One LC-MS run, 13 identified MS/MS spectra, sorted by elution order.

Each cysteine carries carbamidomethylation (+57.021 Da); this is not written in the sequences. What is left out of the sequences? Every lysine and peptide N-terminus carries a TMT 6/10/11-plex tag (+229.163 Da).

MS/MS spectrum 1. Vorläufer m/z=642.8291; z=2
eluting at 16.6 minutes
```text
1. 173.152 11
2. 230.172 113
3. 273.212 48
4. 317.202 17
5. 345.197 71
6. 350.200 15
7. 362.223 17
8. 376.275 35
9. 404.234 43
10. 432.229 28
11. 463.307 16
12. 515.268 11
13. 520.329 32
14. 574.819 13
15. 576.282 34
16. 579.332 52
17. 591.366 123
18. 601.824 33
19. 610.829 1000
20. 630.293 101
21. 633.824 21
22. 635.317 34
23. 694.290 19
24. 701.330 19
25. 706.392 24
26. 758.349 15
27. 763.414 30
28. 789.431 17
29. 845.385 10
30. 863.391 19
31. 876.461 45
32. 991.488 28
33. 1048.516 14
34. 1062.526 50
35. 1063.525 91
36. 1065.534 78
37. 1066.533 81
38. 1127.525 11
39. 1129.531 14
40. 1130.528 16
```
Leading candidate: DSM[Oxidation]DAGSK
Confidence: 0.99
Molecular formula: C46[13C]8H91N11[15N]2O20S; Monoisotopic mass: 1283.6433 Da; From protein: Protein FAM136A (Fam136a, B0BN94)
Marked peaks:
```text
1. 173.152 11 = none
2. 230.172 113 = tag ion
3. 273.212 48 = none
4. 317.202 17 = a1
5. 345.197 71 = b1
6. 350.200 15 = none
7. 362.223 17 = none
8. 376.275 35 = y1
9. 404.234 43 = a2
10. 432.229 28 = b2
11. 463.307 16 = y2
12. 515.268 11 = b3-CH4SO
13. 520.329 32 = y3
14. 574.819 13 = none
15. 576.282 34 = none
16. 579.332 52 = none
17. 591.366 123 = y4
18. 601.824 33 = none
19. 610.829 1000 = parent-CH4SO++
20. 630.293 101 = b4-CH4SO
21. 633.824 21 = parent-H2O++
22. 635.317 34 = none
23. 694.290 19 = b4
24. 701.330 19 = b5-CH4SO
25. 706.392 24 = y5
26. 758.349 15 = b6-CH4SO
27. 763.414 30 = none
28. 789.431 17 = y6-CH4SO
29. 845.385 10 = b7-CH4SO
30. 863.391 19 = none
31. 876.461 45 = y7-CH4SO
32. 991.488 28 = none
33. 1048.516 14 = none
34. 1062.526 50 = none
35. 1063.525 91 = none
36. 1065.534 78 = none
37. 1066.533 81 = none
38. 1127.525 11 = none
39. 1129.531 14 = none
40. 1130.528 16 = none
```

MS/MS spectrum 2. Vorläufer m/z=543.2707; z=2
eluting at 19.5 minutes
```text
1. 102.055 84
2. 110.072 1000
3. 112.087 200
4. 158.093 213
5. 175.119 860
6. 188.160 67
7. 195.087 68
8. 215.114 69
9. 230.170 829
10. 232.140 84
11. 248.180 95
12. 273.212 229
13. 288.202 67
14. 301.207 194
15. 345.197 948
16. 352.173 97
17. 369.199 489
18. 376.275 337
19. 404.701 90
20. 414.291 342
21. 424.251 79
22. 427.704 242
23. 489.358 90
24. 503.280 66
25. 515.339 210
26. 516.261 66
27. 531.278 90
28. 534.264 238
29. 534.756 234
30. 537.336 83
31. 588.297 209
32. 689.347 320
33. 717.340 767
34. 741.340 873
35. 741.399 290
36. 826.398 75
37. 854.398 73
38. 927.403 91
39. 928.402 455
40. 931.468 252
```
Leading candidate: DWGEHGR
Confidence: 0.99
Molecular formula: C44[13C]4H69N14[15N]O14; Monoisotopic mass: 1084.5253 Da; From protein: Scaffold attachment factor B (Safb, A6KQX0)
Marked peaks:
```text
1. 102.055 84 = Imm-E
2. 110.072 1000 = Imm-H
3. 112.087 200 = Imm-R-NH3
4. 158.093 213 = y1-NH3
5. 175.119 860 = y1
6. 188.160 67 = none
7. 195.087 68 = int HG
8. 215.114 69 = y2-NH3
9. 230.170 829 = tag ion
10. 232.140 84 = y2
11. 248.180 95 = none
12. 273.212 229 = none
13. 288.202 67 = none
14. 301.207 194 = none
15. 345.197 948 = b1
16. 352.173 97 = y3-NH3
17. 369.199 489 = y3
18. 376.275 337 = none
19. 404.701 90 = none
20. 414.291 342 = none
21. 424.251 79 = none
22. 427.704 242 = b5++
23. 489.358 90 = none
24. 503.280 66 = a2
25. 515.339 210 = none
26. 516.261 66 = none
27. 531.278 90 = b2
28. 534.264 238 = parent-H2O++
29. 534.756 234 = parent-NH3++
30. 537.336 83 = none
31. 588.297 209 = b3
32. 689.347 320 = a4
33. 717.340 767 = b4
34. 741.340 873 = y6
35. 741.399 290 = none
36. 826.398 75 = a5
37. 854.398 73 = b5
38. 927.403 91 = none
39. 928.402 455 = none
40. 931.468 252 = none
```

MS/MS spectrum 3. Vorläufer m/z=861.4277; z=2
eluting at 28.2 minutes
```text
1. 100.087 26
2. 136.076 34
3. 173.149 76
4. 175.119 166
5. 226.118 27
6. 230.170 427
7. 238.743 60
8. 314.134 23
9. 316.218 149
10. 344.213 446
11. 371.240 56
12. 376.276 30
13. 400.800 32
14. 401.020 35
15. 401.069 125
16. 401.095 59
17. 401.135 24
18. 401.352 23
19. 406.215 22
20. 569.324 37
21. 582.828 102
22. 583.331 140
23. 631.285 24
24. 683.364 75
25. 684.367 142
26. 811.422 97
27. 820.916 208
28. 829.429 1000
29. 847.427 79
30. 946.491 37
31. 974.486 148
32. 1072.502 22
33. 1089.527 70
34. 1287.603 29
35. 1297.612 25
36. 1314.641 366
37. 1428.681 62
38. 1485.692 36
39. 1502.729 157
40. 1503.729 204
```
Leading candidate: NPQNQYPSELM[Oxidation]R
Confidence: 0.99
Molecular formula: C70[13C]4H117N20[15N]O24S; Monoisotopic mass: 1720.8406 Da; From protein: DNA replication licensing factor MCM7 (Mcm7, A6KSS8)
Marked peaks:
```text
1. 100.087 26 = none
2. 136.076 34 = Imm-Y
3. 173.149 76 = none
4. 175.119 166 = y1
5. 226.118 27 = none
6. 230.170 427 = tag ion
7. 238.743 60 = none
8. 314.134 23 = int PSE
9. 316.218 149 = a1
10. 344.213 446 = b1
11. 371.240 56 = y3-CH4SO
12. 376.276 30 = none
13. 400.800 32 = none
14. 401.020 35 = none
15. 401.069 125 = none
16. 401.095 59 = none
17. 401.135 24 = none
18. 401.352 23 = none
19. 406.215 22 = none
20. 569.324 37 = b3
21. 582.828 102 = none
22. 583.331 140 = none
23. 631.285 24 = int PQNQY
24. 683.364 75 = b4
25. 684.367 142 = y6-CH4SO
26. 811.422 97 = b5
27. 820.916 208 = none
28. 829.429 1000 = parent-CH4SO++
29. 847.427 79 = y7-CH4SO
30. 946.491 37 = a6
31. 974.486 148 = b6
32. 1072.502 22 = none
33. 1089.527 70 = y9-CH4SO
34. 1287.603 29 = b9
35. 1297.612 25 = none
36. 1314.641 366 = y11-CH4SO
37. 1428.681 62 = none
38. 1485.692 36 = none
39. 1502.729 157 = none
40. 1503.729 204 = none
```

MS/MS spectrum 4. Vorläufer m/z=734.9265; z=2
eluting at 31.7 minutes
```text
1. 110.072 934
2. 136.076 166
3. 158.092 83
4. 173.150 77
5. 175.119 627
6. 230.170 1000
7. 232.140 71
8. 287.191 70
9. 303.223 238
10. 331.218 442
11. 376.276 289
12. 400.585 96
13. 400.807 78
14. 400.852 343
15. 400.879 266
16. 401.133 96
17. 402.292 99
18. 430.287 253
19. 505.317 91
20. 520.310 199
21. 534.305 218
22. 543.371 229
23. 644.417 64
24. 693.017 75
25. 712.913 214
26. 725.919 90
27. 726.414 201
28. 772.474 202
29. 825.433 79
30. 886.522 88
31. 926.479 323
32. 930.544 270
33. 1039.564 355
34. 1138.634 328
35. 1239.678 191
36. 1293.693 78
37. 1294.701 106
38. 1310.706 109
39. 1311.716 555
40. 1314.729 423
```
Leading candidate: TVLTGATGHLNR
Confidence: 0.99
Molecular formula: C60[13C]4H110N19[15N]O19; Monoisotopic mass: 1467.8361 Da; From protein: Complement C3 (C3, P01026)
Marked peaks:
```text
1. 110.072 934 = Imm-H
2. 136.076 166 = none
3. 158.092 83 = y1-NH3
4. 173.150 77 = none
5. 175.119 627 = y1
6. 230.170 1000 = tag ion
7. 232.140 71 = none
8. 287.191 70 = none
9. 303.223 238 = a1
10. 331.218 442 = b1
11. 376.276 289 = none
12. 400.585 96 = none
13. 400.807 78 = none
14. 400.852 343 = none
15. 400.879 266 = none
16. 401.133 96 = none
17. 402.292 99 = a2
18. 430.287 253 = b2
19. 505.317 91 = none
20. 520.310 199 = none
21. 534.305 218 = b9++
22. 543.371 229 = b3
23. 644.417 64 = b4
24. 693.017 75 = none
25. 712.913 214 = none
26. 725.919 90 = parent-H2O++
27. 726.414 201 = parent-NH3++
28. 772.474 202 = b6
29. 825.433 79 = y8
30. 886.522 88 = none
31. 926.479 323 = y9
32. 930.544 270 = b8
33. 1039.564 355 = y10
34. 1138.634 328 = y11
35. 1239.678 191 = none
36. 1293.693 78 = none
37. 1294.701 106 = none
38. 1310.706 109 = none
39. 1311.716 555 = none
40. 1314.729 423 = none
```

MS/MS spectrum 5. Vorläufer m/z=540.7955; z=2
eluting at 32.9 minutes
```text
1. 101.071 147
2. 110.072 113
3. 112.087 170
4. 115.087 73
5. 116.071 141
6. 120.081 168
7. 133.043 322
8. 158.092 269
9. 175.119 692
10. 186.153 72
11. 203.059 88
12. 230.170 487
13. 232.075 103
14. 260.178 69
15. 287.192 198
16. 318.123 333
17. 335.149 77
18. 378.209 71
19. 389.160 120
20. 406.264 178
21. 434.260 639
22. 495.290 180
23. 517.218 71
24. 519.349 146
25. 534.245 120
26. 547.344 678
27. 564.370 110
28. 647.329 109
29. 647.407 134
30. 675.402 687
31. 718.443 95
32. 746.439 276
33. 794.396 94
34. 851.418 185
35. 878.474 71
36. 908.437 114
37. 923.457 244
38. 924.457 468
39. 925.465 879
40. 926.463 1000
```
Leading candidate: GFIQACR
Confidence: 0.99
Molecular formula: C44[13C]4H78N13[15N]O12S; Monoisotopic mass: 1079.5749 Da
Marked peaks:
```text
1. 101.071 147 = Imm-Q
2. 110.072 113 = none
3. 112.087 170 = Imm-R-NH3
4. 115.087 73 = none
5. 116.071 141 = none
6. 120.081 168 = Imm-F
7. 133.043 322 = Imm-C(cam)
8. 158.092 269 = y1-NH3
9. 175.119 692 = y1
10. 186.153 72 = none
11. 203.059 88 = none
12. 230.170 487 = tag ion
13. 232.075 103 = int AC
14. 260.178 69 = none
15. 287.192 198 = b1
16. 318.123 333 = y2-NH3
17. 335.149 77 = y2
18. 378.209 71 = none
19. 389.160 120 = y3-NH3
20. 406.264 178 = a2
21. 434.260 639 = b2
22. 495.290 180 = none
23. 517.218 71 = y4-NH3
24. 519.349 146 = a3
25. 534.245 120 = y4
26. 547.344 678 = b3
27. 564.370 110 = none
28. 647.329 109 = y5
29. 647.407 134 = a4
30. 675.402 687 = b4
31. 718.443 95 = a5
32. 746.439 276 = b5
33. 794.396 94 = y6
34. 851.418 185 = none
35. 878.474 71 = none
36. 908.437 114 = none
37. 923.457 244 = none
38. 924.457 468 = none
39. 925.465 879 = none
40. 926.463 1000 = none
```

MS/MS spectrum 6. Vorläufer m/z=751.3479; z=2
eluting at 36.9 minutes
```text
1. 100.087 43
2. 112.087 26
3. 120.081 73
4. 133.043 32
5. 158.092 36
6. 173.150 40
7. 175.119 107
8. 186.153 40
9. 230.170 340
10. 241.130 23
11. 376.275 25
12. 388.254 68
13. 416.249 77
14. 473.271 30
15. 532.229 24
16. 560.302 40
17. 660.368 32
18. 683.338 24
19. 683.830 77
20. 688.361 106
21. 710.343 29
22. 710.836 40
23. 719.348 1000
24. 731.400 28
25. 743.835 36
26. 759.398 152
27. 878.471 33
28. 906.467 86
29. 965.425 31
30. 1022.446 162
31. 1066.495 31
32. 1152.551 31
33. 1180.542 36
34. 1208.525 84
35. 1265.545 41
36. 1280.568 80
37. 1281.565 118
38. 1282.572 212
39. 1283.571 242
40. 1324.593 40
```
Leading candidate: WGSQAFCNM[Oxidation]R
Confidence: 0.99
Molecular formula: C61[13C]4H97N18[15N]O18S2; Monoisotopic mass: 1500.6805 Da; From protein: Cytoplasmic aconitate hydratase (Aco1, Q63270)
Marked peaks:
```text
1. 100.087 43 = none
2. 112.087 26 = Imm-R-NH3
3. 120.081 73 = Imm-F
4. 133.043 32 = Imm-C(cam)
5. 158.092 36 = y1-NH3
6. 173.150 40 = none
7. 175.119 107 = y1
8. 186.153 40 = none
9. 230.170 340 = tag ion
10. 241.130 23 = none
11. 376.275 25 = none
12. 388.254 68 = a1
13. 416.249 77 = b1
14. 473.271 30 = b2
15. 532.229 24 = y4-CH4SO
16. 560.302 40 = b3
17. 660.368 32 = a4
18. 683.338 24 = none
19. 683.830 77 = none
20. 688.361 106 = b4
21. 710.343 29 = none
22. 710.836 40 = none
23. 719.348 1000 = parent-CH4SO++
24. 731.400 28 = a5
25. 743.835 36 = none
26. 759.398 152 = b5
27. 878.471 33 = a6
28. 906.467 86 = b6
29. 965.425 31 = y8-CH4SO
30. 1022.446 162 = y9-CH4SO
31. 1066.495 31 = b7
32. 1152.551 31 = a8
33. 1180.542 36 = b8
34. 1208.525 84 = none
35. 1265.545 41 = none
36. 1280.568 80 = none
37. 1281.565 118 = none
38. 1282.572 212 = none
39. 1283.571 242 = none
40. 1324.593 40 = none
```

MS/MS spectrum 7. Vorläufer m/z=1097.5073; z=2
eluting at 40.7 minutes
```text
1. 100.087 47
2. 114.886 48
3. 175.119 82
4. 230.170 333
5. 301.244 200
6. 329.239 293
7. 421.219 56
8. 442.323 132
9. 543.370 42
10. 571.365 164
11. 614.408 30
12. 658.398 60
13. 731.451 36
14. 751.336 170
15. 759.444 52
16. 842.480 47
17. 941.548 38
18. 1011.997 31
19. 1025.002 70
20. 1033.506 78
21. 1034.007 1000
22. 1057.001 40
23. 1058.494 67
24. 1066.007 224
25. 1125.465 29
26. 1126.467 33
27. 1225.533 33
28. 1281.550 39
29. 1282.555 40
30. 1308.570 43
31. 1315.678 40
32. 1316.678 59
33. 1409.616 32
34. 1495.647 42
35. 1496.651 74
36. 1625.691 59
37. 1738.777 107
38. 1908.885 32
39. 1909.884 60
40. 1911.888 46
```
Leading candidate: VLESTM[Oxidation]VCVDNSEYM[Oxidation]R
Confidence: 0.90
Molecular formula: C87[13C]4H149N22[15N]O33S3; Monoisotopic mass: 2192.9955 Da; From protein: 26S proteasome non-ATPase regulatory subunit 4 (Psmd4, A6K2U1)
Marked peaks:
```text
1. 100.087 47 = none
2. 114.886 48 = none
3. 175.119 82 = y1
4. 230.170 333 = tag ion
5. 301.244 200 = a1
6. 329.239 293 = b1
7. 421.219 56 = y3-CH4SO
8. 442.323 132 = b2
9. 543.370 42 = a3
10. 571.365 164 = b3
11. 614.408 30 = none
12. 658.398 60 = b4
13. 731.451 36 = a5
14. 751.336 170 = y6-CH4SO
15. 759.444 52 = b5
16. 842.480 47 = b6-CH4SO
17. 941.548 38 = b7-CH4SO
18. 1011.997 31 = none
19. 1025.002 70 = none
20. 1033.506 78 = none
21. 1034.007 1000 = none
22. 1057.001 40 = none
23. 1058.494 67 = none
24. 1066.007 224 = none
25. 1125.465 29 = y9-CH4SO
26. 1126.467 33 = y9-CH4SO 13C
27. 1225.533 33 = none
28. 1281.550 39 = none
29. 1282.555 40 = none
30. 1308.570 43 = none
31. 1315.678 40 = b10-CH4SO
32. 1316.678 59 = b10-CH4SO 13C
33. 1409.616 32 = none
34. 1495.647 42 = none
35. 1496.651 74 = none
36. 1625.691 59 = none
37. 1738.777 107 = none
38. 1908.885 32 = none
39. 1909.884 60 = none
40. 1911.888 46 = none
```

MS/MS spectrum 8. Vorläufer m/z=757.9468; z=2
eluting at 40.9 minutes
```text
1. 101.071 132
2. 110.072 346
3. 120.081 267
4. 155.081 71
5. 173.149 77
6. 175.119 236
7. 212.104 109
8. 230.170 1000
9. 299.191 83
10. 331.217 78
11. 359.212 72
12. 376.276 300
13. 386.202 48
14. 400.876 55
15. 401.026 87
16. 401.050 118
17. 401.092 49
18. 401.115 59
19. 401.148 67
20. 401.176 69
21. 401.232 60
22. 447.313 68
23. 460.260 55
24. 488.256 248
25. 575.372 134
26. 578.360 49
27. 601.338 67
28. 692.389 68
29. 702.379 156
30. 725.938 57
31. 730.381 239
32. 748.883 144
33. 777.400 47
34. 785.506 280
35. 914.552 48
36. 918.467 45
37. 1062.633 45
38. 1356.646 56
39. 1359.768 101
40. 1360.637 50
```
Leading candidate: EEIEPLQAK
Confidence: 0.99
Molecular formula: C62[13C]8H117N13[15N]2O21; Monoisotopic mass: 1513.8758 Da
Marked peaks:
```text
1. 101.071 132 = Imm-Q
2. 110.072 346 = none
3. 120.081 267 = none
4. 155.081 71 = none
5. 173.149 77 = none
6. 175.119 236 = none
7. 212.104 109 = none
8. 230.170 1000 = tag ion
9. 299.191 83 = none
10. 331.217 78 = a1
11. 359.212 72 = b1
12. 376.276 300 = y1
13. 386.202 48 = none
14. 400.876 55 = none
15. 401.026 87 = none
16. 401.050 118 = none
17. 401.092 49 = none
18. 401.115 59 = none
19. 401.148 67 = none
20. 401.176 69 = none
21. 401.232 60 = none
22. 447.313 68 = y2
23. 460.260 55 = a2
24. 488.256 248 = b2
25. 575.372 134 = y3
26. 578.360 49 = none
27. 601.338 67 = b3
28. 692.389 68 = none
29. 702.379 156 = none
30. 725.938 57 = none
31. 730.381 239 = b4
32. 748.883 144 = none
33. 777.400 47 = none
34. 785.506 280 = y5
35. 914.552 48 = y6
36. 918.467 45 = none
37. 1062.633 45 = none
38. 1356.646 56 = none
39. 1359.768 101 = none
40. 1360.637 50 = none
```

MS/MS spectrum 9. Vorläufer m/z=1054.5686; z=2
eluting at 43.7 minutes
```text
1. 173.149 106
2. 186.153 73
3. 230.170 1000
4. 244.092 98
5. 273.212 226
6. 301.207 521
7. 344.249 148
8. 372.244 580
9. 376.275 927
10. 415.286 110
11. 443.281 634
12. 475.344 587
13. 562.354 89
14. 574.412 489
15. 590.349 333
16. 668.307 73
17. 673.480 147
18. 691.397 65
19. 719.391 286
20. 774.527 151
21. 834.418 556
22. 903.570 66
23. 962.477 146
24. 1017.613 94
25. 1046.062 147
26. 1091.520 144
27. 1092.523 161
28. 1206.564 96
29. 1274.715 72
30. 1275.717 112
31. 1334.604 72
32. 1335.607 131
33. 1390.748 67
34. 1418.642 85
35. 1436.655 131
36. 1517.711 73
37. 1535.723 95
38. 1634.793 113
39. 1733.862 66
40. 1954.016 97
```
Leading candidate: AAAFEDQENETVVVK
Confidence: 0.99
Molecular formula: C87[13C]8H152N20[15N]2O31; Monoisotopic mass: 2107.1203 Da
Marked peaks:
```text
1. 173.149 106 = none
2. 186.153 73 = none
3. 230.170 1000 = tag ion
4. 244.092 98 = int DQ
5. 273.212 226 = a1
6. 301.207 521 = b1
7. 344.249 148 = a2
8. 372.244 580 = b2
9. 376.275 927 = y1
10. 415.286 110 = a3
11. 443.281 634 = b3
12. 475.344 587 = y2
13. 562.354 89 = a4
14. 574.412 489 = y3
15. 590.349 333 = b4
16. 668.307 73 = none
17. 673.480 147 = y4
18. 691.397 65 = a5
19. 719.391 286 = b5
20. 774.527 151 = y5
21. 834.418 556 = b6
22. 903.570 66 = y6
23. 962.477 146 = b7
24. 1017.613 94 = y7
25. 1046.062 147 = parent-NH3++
26. 1091.520 144 = b8
27. 1092.523 161 = b8 13C
28. 1206.564 96 = none
29. 1274.715 72 = y9
30. 1275.717 112 = y9 13C
31. 1334.604 72 = b10
32. 1335.607 131 = none
33. 1390.748 67 = none
34. 1418.642 85 = none
35. 1436.655 131 = none
36. 1517.711 73 = none
37. 1535.723 95 = none
38. 1634.793 113 = none
39. 1733.862 66 = none
40. 1954.016 97 = none
```

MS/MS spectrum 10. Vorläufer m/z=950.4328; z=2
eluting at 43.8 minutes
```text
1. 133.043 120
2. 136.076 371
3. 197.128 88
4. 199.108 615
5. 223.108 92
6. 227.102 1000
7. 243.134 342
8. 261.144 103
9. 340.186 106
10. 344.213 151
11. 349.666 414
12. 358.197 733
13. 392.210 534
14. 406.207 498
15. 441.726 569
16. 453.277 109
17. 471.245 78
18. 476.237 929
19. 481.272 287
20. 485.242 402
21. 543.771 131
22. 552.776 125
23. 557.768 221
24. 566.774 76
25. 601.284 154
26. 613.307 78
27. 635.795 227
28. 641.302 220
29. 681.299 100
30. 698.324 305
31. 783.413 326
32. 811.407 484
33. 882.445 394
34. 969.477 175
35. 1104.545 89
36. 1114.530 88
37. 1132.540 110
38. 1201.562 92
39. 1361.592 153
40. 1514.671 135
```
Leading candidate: NHCGIASYCSYPEI
Confidence: 0.99
Molecular formula: C79[13C]4H123N20[15N]O26S2; Monoisotopic mass: 1898.8494 Da; From protein: Cathepsin S (Ctss, Q02765)
Marked peaks:
```text
1. 133.043 120 = Imm-C(cam)
2. 136.076 371 = Imm-Y
3. 197.128 88 = none
4. 199.108 615 = int PE-CO
5. 223.108 92 = none
6. 227.102 1000 = int PE
7. 243.134 342 = y2-H2O
8. 261.144 103 = y2
9. 340.186 106 = y3-H2O
10. 344.213 151 = b1
11. 349.666 414 = none
12. 358.197 733 = y3
13. 392.210 534 = none
14. 406.207 498 = none
15. 441.726 569 = none
16. 453.277 109 = a2
17. 471.245 78 = none
18. 476.237 929 = b7-H2O++
19. 481.272 287 = b2
20. 485.242 402 = b7++
21. 543.771 131 = none
22. 552.776 125 = none
23. 557.768 221 = b8-H2O++
24. 566.774 76 = b8++
25. 601.284 154 = none
26. 613.307 78 = a3
27. 635.795 227 = none
28. 641.302 220 = b3
29. 681.299 100 = b4-NH3
30. 698.324 305 = b4
31. 783.413 326 = a5
32. 811.407 484 = b5
33. 882.445 394 = b6
34. 969.477 175 = b7
35. 1104.545 89 = a8
36. 1114.530 88 = b8-H2O
37. 1132.540 110 = b8
38. 1201.562 92 = none
39. 1361.592 153 = b10-H2O
40. 1514.671 135 = none
```

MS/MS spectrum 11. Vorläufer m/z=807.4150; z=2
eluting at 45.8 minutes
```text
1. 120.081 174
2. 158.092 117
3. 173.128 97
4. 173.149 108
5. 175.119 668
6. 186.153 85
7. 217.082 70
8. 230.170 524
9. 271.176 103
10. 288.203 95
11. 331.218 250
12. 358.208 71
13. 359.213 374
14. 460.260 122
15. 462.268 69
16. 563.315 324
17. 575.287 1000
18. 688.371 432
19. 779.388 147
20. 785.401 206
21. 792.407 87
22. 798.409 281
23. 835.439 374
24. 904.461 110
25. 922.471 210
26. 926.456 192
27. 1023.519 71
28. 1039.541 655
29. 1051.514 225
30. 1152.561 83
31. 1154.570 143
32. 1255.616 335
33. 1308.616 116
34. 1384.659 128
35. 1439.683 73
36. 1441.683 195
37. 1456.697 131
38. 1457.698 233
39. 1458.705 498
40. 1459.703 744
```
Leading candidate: ETDLFSETSSIR
Confidence: 0.99
Molecular formula: C66[13C]4H113N16[15N]O26; Monoisotopic mass: 1612.8147 Da
Marked peaks:
```text
1. 120.081 174 = Imm-F
2. 158.092 117 = y1-NH3
3. 173.128 97 = none
4. 173.149 108 = none
5. 175.119 668 = y1
6. 186.153 85 = none
7. 217.082 70 = int TD
8. 230.170 524 = tag ion
9. 271.176 103 = y2-NH3
10. 288.203 95 = y2
11. 331.218 250 = a1
12. 358.208 71 = y3-NH3
13. 359.213 374 = b1
14. 460.260 122 = b2
15. 462.268 69 = y4
16. 563.315 324 = y5
17. 575.287 1000 = b3
18. 688.371 432 = b4
19. 779.388 147 = y7
20. 785.401 206 = none
21. 792.407 87 = none
22. 798.409 281 = parent-H2O++
23. 835.439 374 = b5
24. 904.461 110 = b6-H2O
25. 922.471 210 = b6
26. 926.456 192 = y8
27. 1023.519 71 = a7
28. 1039.541 655 = y9
29. 1051.514 225 = b7
30. 1152.561 83 = b8
31. 1154.570 143 = y10
32. 1255.616 335 = y11
33. 1308.616 116 = b10-H2O
34. 1384.659 128 = none
35. 1439.683 73 = none
36. 1441.683 195 = none
37. 1456.697 131 = none
38. 1457.698 233 = none
39. 1458.705 498 = none
40. 1459.703 744 = none
```

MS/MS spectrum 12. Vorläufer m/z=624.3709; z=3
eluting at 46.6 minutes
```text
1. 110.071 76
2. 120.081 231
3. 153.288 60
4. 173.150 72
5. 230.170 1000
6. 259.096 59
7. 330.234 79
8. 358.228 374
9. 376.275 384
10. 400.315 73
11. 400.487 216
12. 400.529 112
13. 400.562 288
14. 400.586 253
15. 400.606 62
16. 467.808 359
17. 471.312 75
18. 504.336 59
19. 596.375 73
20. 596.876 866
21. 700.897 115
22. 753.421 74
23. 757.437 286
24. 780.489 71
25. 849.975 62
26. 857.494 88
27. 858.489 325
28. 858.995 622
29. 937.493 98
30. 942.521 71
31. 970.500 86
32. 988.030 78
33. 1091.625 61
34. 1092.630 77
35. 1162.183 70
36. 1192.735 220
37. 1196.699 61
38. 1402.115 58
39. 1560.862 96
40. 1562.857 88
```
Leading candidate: QIFGFDSNKK
Confidence: 0.95
Molecular formula: C78[13C]12H142N17[15N]3O22; Monoisotopic mass: 1870.0921 Da; From protein: Dysferlin (Dysf, A0A0G2K7B6)
Marked peaks:
```text
1. 110.071 76 = none
2. 120.081 231 = Imm-F
3. 153.288 60 = none
4. 173.150 72 = none
5. 230.170 1000 = tag ion
6. 259.096 59 = none
7. 330.234 79 = a1
8. 358.228 374 = b1
9. 376.275 384 = y1
10. 400.315 73 = none
11. 400.487 216 = none
12. 400.529 112 = none
13. 400.562 288 = none
14. 400.586 253 = none
15. 400.606 62 = none
16. 467.808 359 = y4++
17. 471.312 75 = b2
18. 504.336 59 = none
19. 596.375 73 = none
20. 596.876 866 = none
21. 700.897 115 = y8++
22. 753.421 74 = none
23. 757.437 286 = y9++
24. 780.489 71 = none
25. 849.975 62 = none
26. 857.494 88 = none
27. 858.489 325 = none
28. 858.995 622 = none
29. 937.493 98 = b6
30. 942.521 71 = none
31. 970.500 86 = none
32. 988.030 78 = none
33. 1091.625 61 = none
34. 1092.630 77 = none
35. 1162.183 70 = none
36. 1192.735 220 = none
37. 1196.699 61 = y6
38. 1402.115 58 = none
39. 1560.862 96 = none
40. 1562.857 88 = none
```

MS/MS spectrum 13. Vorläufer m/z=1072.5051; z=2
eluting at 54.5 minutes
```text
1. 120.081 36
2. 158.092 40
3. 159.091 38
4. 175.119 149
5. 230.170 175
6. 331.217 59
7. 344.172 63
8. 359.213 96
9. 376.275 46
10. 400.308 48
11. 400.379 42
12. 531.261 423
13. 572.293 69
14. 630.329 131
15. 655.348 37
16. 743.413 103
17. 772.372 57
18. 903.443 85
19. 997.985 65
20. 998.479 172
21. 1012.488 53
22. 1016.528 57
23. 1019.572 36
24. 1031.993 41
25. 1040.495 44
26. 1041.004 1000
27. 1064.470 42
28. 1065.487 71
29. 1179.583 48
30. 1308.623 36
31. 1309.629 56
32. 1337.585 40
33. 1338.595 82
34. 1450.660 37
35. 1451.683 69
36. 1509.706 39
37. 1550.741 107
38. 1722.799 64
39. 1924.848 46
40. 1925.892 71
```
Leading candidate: EGDVICIYEAEM[Oxidation]QWR
Confidence: 0.99
Molecular formula: C90[13C]4H143N22[15N]O30S2; Monoisotopic mass: 2142.9917 Da; From protein: NADH dehydrogenase [ubiquinone] 1 beta subcomplex subunit 10 (Ndufb10, A6HCX0)
Marked peaks:
```text
1. 120.081 36 = none
2. 158.092 40 = y1-NH3
3. 159.091 38 = Imm-W
4. 175.119 149 = y1
5. 230.170 175 = tag ion
6. 331.217 59 = a1
7. 344.172 63 = y2-NH3
8. 359.213 96 = b1
9. 376.275 46 = none
10. 400.308 48 = none
11. 400.379 42 = none
12. 531.261 423 = b3
13. 572.293 69 = y4-CH4SO
14. 630.329 131 = b4
15. 655.348 37 = none
16. 743.413 103 = b5
17. 772.372 57 = y6-CH4SO
18. 903.443 85 = b6
19. 997.985 65 = none
20. 998.479 172 = none
21. 1012.488 53 = none
22. 1016.528 57 = b7
23. 1019.572 36 = none
24. 1031.993 41 = none
25. 1040.495 44 = none
26. 1041.004 1000 = none
27. 1064.470 42 = none
28. 1065.487 71 = none
29. 1179.583 48 = b8
30. 1308.623 36 = b9
31. 1309.629 56 = b9 13C
32. 1337.585 40 = y10-CH4SO
33. 1338.595 82 = none
34. 1450.660 37 = none
35. 1451.683 69 = none
36. 1509.706 39 = none
37. 1550.741 107 = none
38. 1722.799 64 = none
39. 1924.848 46 = none
40. 1925.892 71 = none
```

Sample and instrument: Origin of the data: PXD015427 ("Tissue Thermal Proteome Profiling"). The sample comes from Rattus norvegicus. Digested with trypsin. Peptides were fragmented with HCD and the spectra were recorded on Q Exactive.